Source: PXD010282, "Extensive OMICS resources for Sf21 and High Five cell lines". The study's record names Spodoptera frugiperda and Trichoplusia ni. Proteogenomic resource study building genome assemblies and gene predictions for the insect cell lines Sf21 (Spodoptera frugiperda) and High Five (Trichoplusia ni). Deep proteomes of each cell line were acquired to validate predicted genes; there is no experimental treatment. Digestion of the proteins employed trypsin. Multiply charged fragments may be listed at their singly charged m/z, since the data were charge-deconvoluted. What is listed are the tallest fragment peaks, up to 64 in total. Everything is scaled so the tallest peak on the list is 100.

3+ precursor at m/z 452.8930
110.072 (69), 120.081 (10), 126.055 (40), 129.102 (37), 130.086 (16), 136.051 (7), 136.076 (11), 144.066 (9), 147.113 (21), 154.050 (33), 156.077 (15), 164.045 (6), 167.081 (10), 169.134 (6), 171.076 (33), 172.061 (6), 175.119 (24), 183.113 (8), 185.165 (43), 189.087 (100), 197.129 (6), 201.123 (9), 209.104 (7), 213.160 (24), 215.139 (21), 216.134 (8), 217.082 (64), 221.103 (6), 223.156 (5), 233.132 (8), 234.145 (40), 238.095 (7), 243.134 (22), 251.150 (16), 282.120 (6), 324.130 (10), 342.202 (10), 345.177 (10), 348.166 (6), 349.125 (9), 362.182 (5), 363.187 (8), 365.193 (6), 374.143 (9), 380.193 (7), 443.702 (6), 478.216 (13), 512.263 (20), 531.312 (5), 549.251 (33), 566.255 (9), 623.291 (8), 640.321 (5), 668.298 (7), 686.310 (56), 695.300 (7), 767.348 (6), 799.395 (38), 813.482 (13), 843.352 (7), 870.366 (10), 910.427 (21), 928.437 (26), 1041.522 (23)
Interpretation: SEVLELHADESK (99%)
Molecular formula: C57H93N15O23
Calculated monoisotopic mass: 1355.6569 Da
Mass error: +0.2 ppm
Intensity explained: 68%
Bonds covered: 10 of 11
Peak identities:
110.072 69 imm. H
120.081 10 ?
126.055 40 ?
129.102 37 y1-H2O
130.086 16 y1-NH3
136.051 7 ?
136.076 11 ?
144.066 9 ?
147.113 21 y1
154.050 33 ?
156.077 15 ?
164.045 6 ?
167.081 10 ?
169.134 6 ?
171.076 33 ?
172.061 6 ?
175.119 24 ?
183.113 8 ?
185.165 43 int. VL-CO
189.087 100 a2
197.129 6 ?
201.123 9 ?
209.104 7 int. HA
213.160 24 int. VL
215.139 21 int. LE-CO
216.134 8 y2-H2O
217.082 64 b2
221.103 6 ?
223.156 5 int. LH-CO
233.132 8 ?
234.145 40 y2
238.095 7 ?
243.134 22 int. LE
251.150 16 int. LH
282.120 6 ?
324.130 10 int. HAD
342.202 10 int. EVL
345.177 10 y3-H2O
348.166 6 ?
349.125 9 ?
362.182 5 int. ELH-H2O
363.187 8 y3
365.193 6 ?
374.143 9 ?
380.193 7 int. ELH
443.702 6 ?
478.216 13 y4
512.263 20 y9-H2O²⁺
531.312 5 ?
549.251 33 y5
566.255 9 ?
623.291 8 ?
640.321 5 ?
668.298 7 y6-H2O
686.310 56 y6
695.300 7 ?
767.348 6 ?
799.395 38 y7
813.482 13 ?
843.352 7 ?
870.366 10 ?
910.427 21 y8-H2O
928.437 26 y8
1041.522 23 y9